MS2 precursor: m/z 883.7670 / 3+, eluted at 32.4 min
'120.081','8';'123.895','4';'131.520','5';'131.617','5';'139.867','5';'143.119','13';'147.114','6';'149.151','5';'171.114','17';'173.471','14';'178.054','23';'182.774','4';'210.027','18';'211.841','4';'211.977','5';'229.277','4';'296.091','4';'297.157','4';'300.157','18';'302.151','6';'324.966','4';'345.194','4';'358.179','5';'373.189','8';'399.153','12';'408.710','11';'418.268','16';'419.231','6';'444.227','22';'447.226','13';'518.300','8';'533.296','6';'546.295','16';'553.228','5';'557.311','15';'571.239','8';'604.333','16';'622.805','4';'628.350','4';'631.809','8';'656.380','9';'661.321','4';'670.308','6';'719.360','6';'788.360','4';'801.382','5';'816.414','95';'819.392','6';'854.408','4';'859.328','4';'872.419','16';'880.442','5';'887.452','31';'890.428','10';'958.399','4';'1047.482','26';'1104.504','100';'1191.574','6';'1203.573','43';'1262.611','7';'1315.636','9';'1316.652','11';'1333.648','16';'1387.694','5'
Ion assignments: [(1104.504, "y11"), (816.414, "y8"), (1203.573, "y12"), (887.452, "y9"), (1047.482, "y10"), (444.227, "y9++"), (300.157, "b3"), (171.114, "b2"), (1333.648, "b14"), (604.333, "y6"), (872.419, "b9-H2O"), (546.295, "b5"), (418.268, "y4"), (557.311, "int(PGFAAI)"), (143.119, "a2"), (447.226, "b4"), (399.153, "int(PDAD)"), (408.710, "y8++"), (1316.652, "y13"), (890.428, "b9"), (1315.636, "b14-H2O"), (373.189, "int(APGF)"), (571.239, "int(PDADTA)"), (120.081, "immonium F"), (518.300, "a5"), (1262.611, "b13"), (533.296, "y5"), (302.151, "int(PGF)"), (1191.574, "b12"), (819.392, "b8"), (719.360, "y7"), (419.231, "a4"), (147.114, "y1"), (880.442, "y18++"), (801.382, "b8-H2O"), (1387.694, "y14"), (661.321, "b6")]
Candidate: GIEFVDGTAPGFAAIVGC[Carbamidomethyl]APDADTAVK [near certain, 99%]
PTMs: carbamidomethylation on C18
Formula: C117H181N29O39S
Calculated mass: 2648.2792 Da
Precursor mass error: -0.0 ppm
Explained intensity: 79%
Species: Kuenenia stuttgartiensis
Stretches of unproven order: G1-I2, G7-T8, P10-F12, T24-V26

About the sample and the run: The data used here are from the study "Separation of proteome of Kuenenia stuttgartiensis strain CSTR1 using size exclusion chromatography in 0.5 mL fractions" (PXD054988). The biological source of the sample is Candidatus Kuenenia stuttgartensis. Sample details: run type: fraction series; strain: CSTR1; material: cell extract; extract: size exclusion fraction F17 (0.5 mL); fraction: F17. Enzyme used for proteolysis: trypsin. Acquisition: HCD on Orbitrap Fusion.